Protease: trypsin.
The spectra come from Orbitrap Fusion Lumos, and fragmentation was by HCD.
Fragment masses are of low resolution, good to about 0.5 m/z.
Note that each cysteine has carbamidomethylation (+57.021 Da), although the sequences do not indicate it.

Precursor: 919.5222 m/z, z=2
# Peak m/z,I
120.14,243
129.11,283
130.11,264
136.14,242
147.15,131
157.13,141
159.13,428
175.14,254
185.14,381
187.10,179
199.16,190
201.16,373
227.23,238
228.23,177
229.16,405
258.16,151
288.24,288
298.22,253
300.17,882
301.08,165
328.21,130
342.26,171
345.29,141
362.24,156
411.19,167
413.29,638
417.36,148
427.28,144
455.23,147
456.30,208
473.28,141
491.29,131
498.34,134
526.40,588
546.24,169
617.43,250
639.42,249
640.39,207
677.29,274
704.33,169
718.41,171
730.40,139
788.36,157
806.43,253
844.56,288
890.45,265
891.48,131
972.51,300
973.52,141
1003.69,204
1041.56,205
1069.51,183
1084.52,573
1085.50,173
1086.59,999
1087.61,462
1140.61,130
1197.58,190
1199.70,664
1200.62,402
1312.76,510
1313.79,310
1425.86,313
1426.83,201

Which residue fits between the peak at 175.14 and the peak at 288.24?
For a gap of 113.10, the match is leucine or isoleucine (L/I), with residue mass 113.08.

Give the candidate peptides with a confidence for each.
DIAILLINQNIAEEIR
Est. probability: 0.99

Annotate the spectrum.
y1-H2O at 157.13, y1 at 175.14, a2 at 201.16, b2 at 229.16, y2 at 288.24, b3 at 300.17, b4 at 413.29, y3 at 417.36, a5 at 498.34, b5 at 526.40, y4 at 546.24, y5 at 617.43, b6 at 639.42, y6 at 730.40, y7 at 844.56, y8 at 972.51, y8 13C at 973.52, y9-NH3 at 1069.51, y9 at 1086.59, y9 13C at 1087.61, y10 at 1199.70, y10 13C at 1200.62, y11 at 1312.76, y11 13C at 1313.79, y12 at 1425.86, y12 13C at 1426.83

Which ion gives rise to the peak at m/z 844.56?
At m/z 844.56 the ion is y7, which denotes the last 7 residues (NIAEEIR), charge 1+.

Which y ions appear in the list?
y1, y2, y3, y4, y5, y6, y7, y8, y9, y10, y11 and y12.

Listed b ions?
b2, b3, b4, b5 and b6.